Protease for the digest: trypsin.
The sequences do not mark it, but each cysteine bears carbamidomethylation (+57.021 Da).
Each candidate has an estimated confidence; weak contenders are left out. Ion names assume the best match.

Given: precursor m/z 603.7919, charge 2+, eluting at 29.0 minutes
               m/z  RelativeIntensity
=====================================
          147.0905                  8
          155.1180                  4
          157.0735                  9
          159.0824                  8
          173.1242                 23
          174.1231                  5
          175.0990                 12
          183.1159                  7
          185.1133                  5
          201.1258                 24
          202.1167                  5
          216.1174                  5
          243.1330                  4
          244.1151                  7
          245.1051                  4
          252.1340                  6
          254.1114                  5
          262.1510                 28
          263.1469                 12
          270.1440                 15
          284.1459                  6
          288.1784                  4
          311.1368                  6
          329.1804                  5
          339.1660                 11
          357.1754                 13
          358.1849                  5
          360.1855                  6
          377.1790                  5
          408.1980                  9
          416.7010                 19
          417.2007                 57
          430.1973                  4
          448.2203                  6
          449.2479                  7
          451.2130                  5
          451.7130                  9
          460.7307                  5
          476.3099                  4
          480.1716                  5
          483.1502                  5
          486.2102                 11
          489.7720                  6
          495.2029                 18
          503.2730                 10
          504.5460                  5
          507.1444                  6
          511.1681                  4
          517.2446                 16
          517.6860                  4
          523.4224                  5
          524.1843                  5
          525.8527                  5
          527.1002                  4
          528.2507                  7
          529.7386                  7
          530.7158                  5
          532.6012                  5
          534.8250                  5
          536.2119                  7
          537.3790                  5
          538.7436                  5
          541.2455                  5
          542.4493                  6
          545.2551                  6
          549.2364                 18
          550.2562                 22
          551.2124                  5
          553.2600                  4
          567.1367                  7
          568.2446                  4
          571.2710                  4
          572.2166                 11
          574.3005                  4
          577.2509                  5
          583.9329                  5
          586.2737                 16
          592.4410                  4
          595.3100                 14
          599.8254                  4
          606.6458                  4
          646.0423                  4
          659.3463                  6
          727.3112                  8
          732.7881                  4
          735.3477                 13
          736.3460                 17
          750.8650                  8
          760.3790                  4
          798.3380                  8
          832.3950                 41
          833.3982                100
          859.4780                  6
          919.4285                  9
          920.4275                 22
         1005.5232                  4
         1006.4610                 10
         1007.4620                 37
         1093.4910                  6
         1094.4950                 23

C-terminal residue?
Arginine, symbol R.

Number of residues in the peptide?
Residues: 11.

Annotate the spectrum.
183.1159 b2-H2O; 201.1258 b2; 262.1510 y2; 270.1440 b3-H2O; 357.1754 b4-H2O; 377.1790 y3; 416.7010 y7++; 448.2203 y4; 451.2130 y8-H2O++; 538.7436 y10-NH3++; 735.3477 y6; 832.3950 y7; 919.4285 y8; 1006.4610 y9; 1093.4910 y10

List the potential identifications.
LSSSPWTADSR
Match confidence: 0.99
Runners-up: none found